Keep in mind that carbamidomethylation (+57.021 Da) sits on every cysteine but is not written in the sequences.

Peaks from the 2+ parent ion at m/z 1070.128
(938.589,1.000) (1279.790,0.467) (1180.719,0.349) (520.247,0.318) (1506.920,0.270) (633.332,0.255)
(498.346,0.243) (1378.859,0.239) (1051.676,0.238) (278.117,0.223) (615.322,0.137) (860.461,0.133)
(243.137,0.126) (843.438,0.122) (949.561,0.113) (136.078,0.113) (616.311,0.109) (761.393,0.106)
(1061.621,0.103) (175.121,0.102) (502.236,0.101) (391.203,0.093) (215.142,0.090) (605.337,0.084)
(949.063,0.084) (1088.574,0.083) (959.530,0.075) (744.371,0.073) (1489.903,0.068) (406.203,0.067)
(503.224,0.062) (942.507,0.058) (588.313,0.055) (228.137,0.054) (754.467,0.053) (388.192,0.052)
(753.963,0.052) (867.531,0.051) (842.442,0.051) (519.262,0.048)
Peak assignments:
938.589 → y8
1279.790 → y11
1180.719 → y10
520.247 → b4
1506.920 → y13
633.332 → b5
498.346 → y4
1378.859 → y12
1051.676 → y9
278.117 → int YN
615.322 → b5-H2O
860.461 → b7
243.137 → b2
843.438 → b7-NH3
949.561 → y16 2+ iso1
136.078 → immonium Y
616.311 → b5-NH3
761.393 → b6
1061.621 → prec-NH3 2+
175.121 → y1
502.236 → b4-H2O
391.203 → int IYN
215.142 → a2
605.337 → a5
949.063 → y16 2+
1088.574 → b9
959.530 → b8
744.371 → b6-NH3
1489.903 → y13-NH3
406.203 → b3
503.224 → b4-NH3
942.507 → b8-NH3
228.137 → int NI
754.467 → y13 2+ iso1
388.192 → b3-H2O
753.963 → y13 2+
867.531 → y15 2+
519.262 → int YNIQ
Peptide matches:
* EIYNIQVVEIPTNKPIIR (99%)
Calculated monoisotopic mass: 2138.2099 Da
Explained intensity: 98%
Backbone bonds with an ion: 11 of 17
Observed mass: 2138.241 Da

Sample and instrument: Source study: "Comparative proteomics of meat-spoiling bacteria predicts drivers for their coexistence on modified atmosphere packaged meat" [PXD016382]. Conditions of this sample: material: bacterial cells; medium: meat simulation medium; time: exponential growth phase. Protease used: trypsin. The mass spectrometer used was Q Exactive HF-X, with HCD as the fragmentation method.